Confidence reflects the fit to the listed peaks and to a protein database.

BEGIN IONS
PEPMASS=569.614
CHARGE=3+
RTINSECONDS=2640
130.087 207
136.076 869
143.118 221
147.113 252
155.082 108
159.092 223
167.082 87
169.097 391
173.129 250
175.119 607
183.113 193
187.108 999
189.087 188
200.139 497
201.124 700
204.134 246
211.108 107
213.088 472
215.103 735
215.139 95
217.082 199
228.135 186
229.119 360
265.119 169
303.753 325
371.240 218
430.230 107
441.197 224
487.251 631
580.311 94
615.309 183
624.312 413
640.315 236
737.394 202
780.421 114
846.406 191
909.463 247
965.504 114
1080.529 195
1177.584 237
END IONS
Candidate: VDVDTPDIDIHGPEGK [almost certain]
Chemical formula: C73H115N19O28 | Monoisotopic mass: 1705.8159 Da | Explained intensity: 38% | Bonds covered: 10 of 15 | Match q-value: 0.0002 | Protein: AHNAK nucleoprotein (AHNAK, A0A3Q2HJF2) | Position in protein: 4085-4100
Fragment annotation: y1 at 147.113, y2 at 204.134, y4 at 430.230, y5 at 487.251, y6 at 624.312, y7 at 737.394, y9 at 965.504, y10 at 1080.529, y11 at 1177.584, b2 at 215.103, y1-NH3 at 130.087, a2 at 187.108, int(PDID) at 441.197

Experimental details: Species of origin: Equus caballus. Sample conditions: material: dental pulp of cheek tooth; extract: guanidine hydrochloride extract. Enzyme used for proteolysis: trypsin. MS instrument: Q Exactive HF.